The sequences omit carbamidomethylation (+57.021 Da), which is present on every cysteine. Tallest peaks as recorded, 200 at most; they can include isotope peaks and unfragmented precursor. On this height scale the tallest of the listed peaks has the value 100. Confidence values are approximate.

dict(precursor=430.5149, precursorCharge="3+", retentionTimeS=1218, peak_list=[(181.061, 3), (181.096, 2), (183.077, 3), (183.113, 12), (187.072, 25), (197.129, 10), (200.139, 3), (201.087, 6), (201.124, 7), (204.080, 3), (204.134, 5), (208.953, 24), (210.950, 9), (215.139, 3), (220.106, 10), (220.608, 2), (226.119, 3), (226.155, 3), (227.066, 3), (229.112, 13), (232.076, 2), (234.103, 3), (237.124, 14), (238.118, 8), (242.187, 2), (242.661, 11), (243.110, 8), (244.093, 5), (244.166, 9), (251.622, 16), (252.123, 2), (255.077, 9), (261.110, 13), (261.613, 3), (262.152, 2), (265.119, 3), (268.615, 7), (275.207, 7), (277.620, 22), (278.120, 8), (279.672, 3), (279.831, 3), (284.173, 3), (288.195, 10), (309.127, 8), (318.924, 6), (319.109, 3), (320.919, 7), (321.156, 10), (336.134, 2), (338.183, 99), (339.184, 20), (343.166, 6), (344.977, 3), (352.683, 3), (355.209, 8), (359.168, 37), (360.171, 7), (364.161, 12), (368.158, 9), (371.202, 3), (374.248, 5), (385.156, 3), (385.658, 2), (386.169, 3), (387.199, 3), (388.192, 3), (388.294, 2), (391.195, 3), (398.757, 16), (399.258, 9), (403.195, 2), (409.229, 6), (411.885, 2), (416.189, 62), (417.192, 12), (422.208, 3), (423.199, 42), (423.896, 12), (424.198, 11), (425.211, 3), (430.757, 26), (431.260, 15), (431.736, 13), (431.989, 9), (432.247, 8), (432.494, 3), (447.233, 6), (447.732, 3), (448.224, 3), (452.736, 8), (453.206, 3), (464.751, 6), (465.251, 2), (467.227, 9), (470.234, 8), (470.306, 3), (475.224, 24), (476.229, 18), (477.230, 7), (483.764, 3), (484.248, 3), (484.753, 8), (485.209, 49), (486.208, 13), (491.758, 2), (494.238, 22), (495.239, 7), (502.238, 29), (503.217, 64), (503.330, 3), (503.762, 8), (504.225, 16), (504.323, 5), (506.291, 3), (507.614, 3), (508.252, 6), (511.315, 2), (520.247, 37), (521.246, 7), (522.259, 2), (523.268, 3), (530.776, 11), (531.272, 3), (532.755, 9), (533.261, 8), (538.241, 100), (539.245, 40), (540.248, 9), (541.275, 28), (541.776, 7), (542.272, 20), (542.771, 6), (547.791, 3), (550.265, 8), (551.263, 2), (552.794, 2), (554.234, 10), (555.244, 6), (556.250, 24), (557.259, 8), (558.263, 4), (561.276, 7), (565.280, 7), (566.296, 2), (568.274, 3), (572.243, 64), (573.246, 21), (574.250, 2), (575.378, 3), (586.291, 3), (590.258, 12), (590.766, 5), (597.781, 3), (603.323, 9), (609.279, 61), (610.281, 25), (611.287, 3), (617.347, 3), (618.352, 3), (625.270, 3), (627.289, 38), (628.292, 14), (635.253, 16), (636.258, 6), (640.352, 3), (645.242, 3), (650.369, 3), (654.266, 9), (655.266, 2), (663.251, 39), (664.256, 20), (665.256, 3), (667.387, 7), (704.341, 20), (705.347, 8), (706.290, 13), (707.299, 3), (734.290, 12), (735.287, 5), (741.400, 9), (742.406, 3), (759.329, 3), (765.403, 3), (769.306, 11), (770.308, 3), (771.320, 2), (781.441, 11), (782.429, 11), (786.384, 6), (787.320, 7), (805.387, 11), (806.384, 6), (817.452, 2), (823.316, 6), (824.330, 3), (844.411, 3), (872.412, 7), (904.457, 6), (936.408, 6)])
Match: RSDGSCAW[Dioxidation]YR
P(correct): 0.90
Also possible: n/a
PTMs: dioxidation on W8
Molecular formula: C52H76N18O19S
Precursor error: -2.0 ppm
Explained intensity: 41%
Cleavages seen: 6 of 9
Protein's organism: Homo sapiens
Measured neutral mass: 1288.523 Da
Residues the ladder does not order: R1-D3, Y9-R10
Interpreted peaks: {"538.241": "y3-H2O", "338.183": "y2", "503.217": "b5", "416.189": "b4", "609.279": "y4-H2O", "485.209": "b5-H2O", "539.245": "y3-H2O 13C", "663.251": "b6", "627.289": "y4", "359.168": "b3", "610.281": "y4-H2O 13C", "475.224": "a5", "556.250": "y3", "664.256": "b6 13C", "339.184": "y2 13C", "635.253": "a6", "504.225": "b5 13C", "628.292": "y4 13C", "706.290": "a7", "486.208": "b5-H2O 13C", "417.192": "b4 13C", "734.290": "b7", "321.156": "y2-NH3", "540.248": "y3-H2O 13C2", "243.110": "b5-H2O^2", "557.259": "y3 13C", "360.171": "b3 13C", "787.320": "y5", "636.258": "a6 13C", "558.263": "y3 13C2", "645.242": "b6-H2O", "319.109": "SCA internal", "611.287": "y4-H2O 13C2", "707.299": "a7 13C", "665.256": "b6 13C2", "388.192": "a4"}

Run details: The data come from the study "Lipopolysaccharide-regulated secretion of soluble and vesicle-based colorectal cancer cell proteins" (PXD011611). This sample is of Homo sapiens origin. Sample conditions: health: colorectal cancer. The digestion used trypsin. Measured on Q Exactive (HCD).